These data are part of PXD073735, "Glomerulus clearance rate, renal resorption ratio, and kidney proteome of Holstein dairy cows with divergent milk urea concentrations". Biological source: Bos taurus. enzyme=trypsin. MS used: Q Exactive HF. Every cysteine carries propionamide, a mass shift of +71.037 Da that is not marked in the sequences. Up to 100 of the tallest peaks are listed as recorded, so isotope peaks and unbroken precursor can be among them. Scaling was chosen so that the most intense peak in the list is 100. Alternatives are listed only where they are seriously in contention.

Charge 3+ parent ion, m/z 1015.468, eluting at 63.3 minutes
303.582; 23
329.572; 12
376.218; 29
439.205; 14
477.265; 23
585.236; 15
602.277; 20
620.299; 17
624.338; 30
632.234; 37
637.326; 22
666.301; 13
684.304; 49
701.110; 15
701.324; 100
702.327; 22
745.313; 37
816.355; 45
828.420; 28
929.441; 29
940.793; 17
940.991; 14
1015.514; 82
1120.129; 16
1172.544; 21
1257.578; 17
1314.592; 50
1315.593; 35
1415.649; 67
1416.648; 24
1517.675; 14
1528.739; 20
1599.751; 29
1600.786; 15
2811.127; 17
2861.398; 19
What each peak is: 376.218 is y_3 | 477.265 is y_4 | 624.338 is y_5 | 828.420 is y_7 | 1257.578 is y_11 | 1314.592 is y_12 | 1415.649 is y_13 | 1528.739 is y_14 | 1599.751 is y_15 | 1172.544 is y_22(2+) | 701.324 is b_7 | 585.236 is b_6-NH3 | 637.326 is b_7-CH4SO | 684.304 is b_7-NH3 | 632.234 is PGDSM[Oxidation]Q internal | 702.327 is b_7 iso1 | 1315.593 is y_12 iso1 | 1416.648 is y_13 iso1
Peptide matches:
* M[Oxidation]GPSNVVPGDSM[Oxidation]QLAITGGNEEGFFTTQK	very likely, 90%
Elemental formula: C129H202N34O47S2 | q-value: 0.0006 | Source protein: Fibulin-1 (FBLN1, A0AAA9TLZ1) | Position in protein: 609-637 | Precursor neutral mass: 3043.382 Da